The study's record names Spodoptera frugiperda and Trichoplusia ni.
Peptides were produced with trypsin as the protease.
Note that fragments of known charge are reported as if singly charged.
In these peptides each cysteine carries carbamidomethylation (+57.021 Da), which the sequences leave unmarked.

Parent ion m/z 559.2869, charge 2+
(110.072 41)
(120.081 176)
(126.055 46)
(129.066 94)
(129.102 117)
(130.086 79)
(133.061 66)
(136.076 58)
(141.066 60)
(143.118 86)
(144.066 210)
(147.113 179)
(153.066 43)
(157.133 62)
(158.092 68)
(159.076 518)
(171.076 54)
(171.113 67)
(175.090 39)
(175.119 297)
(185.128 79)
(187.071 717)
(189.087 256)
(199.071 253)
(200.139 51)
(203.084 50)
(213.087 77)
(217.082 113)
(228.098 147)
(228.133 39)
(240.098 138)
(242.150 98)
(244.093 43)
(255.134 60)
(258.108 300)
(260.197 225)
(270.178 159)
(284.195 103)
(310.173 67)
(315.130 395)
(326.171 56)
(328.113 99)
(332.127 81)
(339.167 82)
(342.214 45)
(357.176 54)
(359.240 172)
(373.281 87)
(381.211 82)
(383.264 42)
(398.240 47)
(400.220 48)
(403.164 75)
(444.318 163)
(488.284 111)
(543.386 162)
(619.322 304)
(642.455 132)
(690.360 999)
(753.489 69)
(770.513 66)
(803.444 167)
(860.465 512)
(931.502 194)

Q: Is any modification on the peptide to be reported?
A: No.

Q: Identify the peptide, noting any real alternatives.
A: DAAGIAMEAIR
Match confidence: 99%
Not ruled out: n/a

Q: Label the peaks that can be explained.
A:
690.360  y6
187.071  b2
159.076  a2
860.465  y8
315.130  b4
619.322  y5
258.108  b3
175.119  y1
931.502  y9
359.240  y3
803.444  y7
240.098  b3-H2O
488.284  y4
242.150  int. AGI
129.066  int. AG
143.118  int. GI-CO
332.127  int. AME
185.128  int. IA
403.164  int. AMEA
158.092  y1-NH3
171.113  int. GI
157.133  int. IA-CO
203.084  int. AM
342.214  y3-NH3
175.090  int. AM-CO

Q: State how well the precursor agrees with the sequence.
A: Calc. m/z 559.2871, error -0.4 ppm.

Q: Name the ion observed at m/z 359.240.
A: It is y3 at m/z 359.240: the last 3 residues (AIR), charge 1+.

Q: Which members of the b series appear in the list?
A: b2, b3 and b4.

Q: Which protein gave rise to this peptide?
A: SFRICE_011777 (SFRICE_011777, A0A2H1VZ60, Spodoptera frugiperda), residues 472 to 482 (not unique: other genes encoding it, 2).